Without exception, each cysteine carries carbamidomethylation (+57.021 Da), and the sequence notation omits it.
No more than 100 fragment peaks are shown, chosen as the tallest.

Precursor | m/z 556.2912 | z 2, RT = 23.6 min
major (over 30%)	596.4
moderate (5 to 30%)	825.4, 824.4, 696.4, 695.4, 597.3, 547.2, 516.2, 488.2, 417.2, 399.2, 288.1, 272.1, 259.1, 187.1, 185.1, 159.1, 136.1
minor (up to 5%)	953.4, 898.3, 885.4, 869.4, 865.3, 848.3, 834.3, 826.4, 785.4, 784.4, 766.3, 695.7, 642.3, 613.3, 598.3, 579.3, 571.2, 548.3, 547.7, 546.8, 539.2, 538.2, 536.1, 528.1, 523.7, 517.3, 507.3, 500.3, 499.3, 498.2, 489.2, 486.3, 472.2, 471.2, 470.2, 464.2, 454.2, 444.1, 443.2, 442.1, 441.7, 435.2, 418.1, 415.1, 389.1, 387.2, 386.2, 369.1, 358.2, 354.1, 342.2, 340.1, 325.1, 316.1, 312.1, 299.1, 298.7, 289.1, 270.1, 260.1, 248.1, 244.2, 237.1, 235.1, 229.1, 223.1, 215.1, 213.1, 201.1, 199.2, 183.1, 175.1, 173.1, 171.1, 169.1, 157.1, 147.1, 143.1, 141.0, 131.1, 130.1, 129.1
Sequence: TGEEVPINPR
ID confidence: 99%
Runners-up: none
PTMs: none; Calculated mass: 1110.5669 Da; Matched intensity: 57%; Bond coverage: 8 of 9; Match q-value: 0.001; Precursor neutral mass: 1110.568 Da
Peak identities: 175.1 [y1] | 272.1 [y2] | 386.2 [y3] | 499.3 [y4] | 596.4 [y5] | 695.4 [y6] | 824.4 [y7] | 159.1 [b2] | 288.1 [b3] | 417.2 [b4] | 516.2 [b5] | 613.3 [b6] | 157.1 [y1-H2O] | 141.0 [b2-H2O] | 270.1 [b3-H2O] | 399.2 [b4-H2O] | 498.2 [b5-H2O] | 131.1 [a2] | 389.1 [a4] | 488.2 [a5] | 418.1 [b4+i] | 500.3 [y4+i] | 517.3 [b5+i] | 597.3 [y5+i] | 825.4 [y7+i]

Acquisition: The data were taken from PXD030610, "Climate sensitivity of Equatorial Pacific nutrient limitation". Experimental condition: organism: marine plankton community; material: filtered near-surface seawater particles. Digest: trypsin. The experiment used Orbitrap Fusion as its mass spectrometer. Fragment m/z values are accurate only to about 0.5.